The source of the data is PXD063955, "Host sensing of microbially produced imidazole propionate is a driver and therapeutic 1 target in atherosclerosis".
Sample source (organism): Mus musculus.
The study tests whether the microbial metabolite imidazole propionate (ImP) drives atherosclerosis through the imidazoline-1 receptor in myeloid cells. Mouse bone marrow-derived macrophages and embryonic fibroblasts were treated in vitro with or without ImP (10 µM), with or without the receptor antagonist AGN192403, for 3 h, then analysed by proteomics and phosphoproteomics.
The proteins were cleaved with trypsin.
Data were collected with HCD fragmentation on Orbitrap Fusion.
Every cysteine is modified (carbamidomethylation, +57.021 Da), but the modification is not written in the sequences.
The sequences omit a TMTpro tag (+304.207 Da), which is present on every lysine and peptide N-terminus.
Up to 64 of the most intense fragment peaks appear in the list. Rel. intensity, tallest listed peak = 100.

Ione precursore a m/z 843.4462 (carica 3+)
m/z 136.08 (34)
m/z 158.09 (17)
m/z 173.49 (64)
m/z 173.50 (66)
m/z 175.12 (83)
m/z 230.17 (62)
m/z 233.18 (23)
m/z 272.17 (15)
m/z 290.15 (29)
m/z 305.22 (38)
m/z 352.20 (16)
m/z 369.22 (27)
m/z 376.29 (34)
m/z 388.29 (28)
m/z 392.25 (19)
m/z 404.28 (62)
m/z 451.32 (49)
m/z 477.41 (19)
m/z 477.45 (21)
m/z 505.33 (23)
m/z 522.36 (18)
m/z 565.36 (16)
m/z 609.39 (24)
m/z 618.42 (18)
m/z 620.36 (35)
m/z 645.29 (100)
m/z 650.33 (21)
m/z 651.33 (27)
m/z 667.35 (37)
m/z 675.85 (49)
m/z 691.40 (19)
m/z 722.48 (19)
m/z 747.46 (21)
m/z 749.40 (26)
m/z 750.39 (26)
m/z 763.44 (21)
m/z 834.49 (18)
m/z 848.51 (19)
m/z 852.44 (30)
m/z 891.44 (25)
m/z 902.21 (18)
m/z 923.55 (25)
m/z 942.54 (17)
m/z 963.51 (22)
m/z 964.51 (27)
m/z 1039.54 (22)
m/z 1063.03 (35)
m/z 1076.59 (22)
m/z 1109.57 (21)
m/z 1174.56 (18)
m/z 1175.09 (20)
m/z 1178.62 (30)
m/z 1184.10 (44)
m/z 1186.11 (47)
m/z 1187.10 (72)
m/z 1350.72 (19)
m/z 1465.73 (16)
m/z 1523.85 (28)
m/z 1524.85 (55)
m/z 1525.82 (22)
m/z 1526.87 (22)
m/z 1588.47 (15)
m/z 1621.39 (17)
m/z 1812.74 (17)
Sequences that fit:
- VTLETNTDCLKPEEDR | 99%
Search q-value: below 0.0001
Observed mass: 2527.317 Da
Peak assignments: y1 175.12, y2 290.15, y5 645.29, y8 1350.72, y8 2+ 675.85, y9 1465.73, y12 2+ 891.44, y15 2+ 1063.03, b1 404.28, b2 505.33, b3 618.42, b4 747.46, b5 848.51, b8 1178.62, b11 2+ 942.54, y1-NH3 158.09, a1 376.29, cleaved tag 305.22
Looks chimeric with: SVEAAAELSAK, charge 2, m/z 842.49; its peaks: y1 451.32, y2 522.36, y3 609.39, b3 620.36, b4 691.40, y4 722.48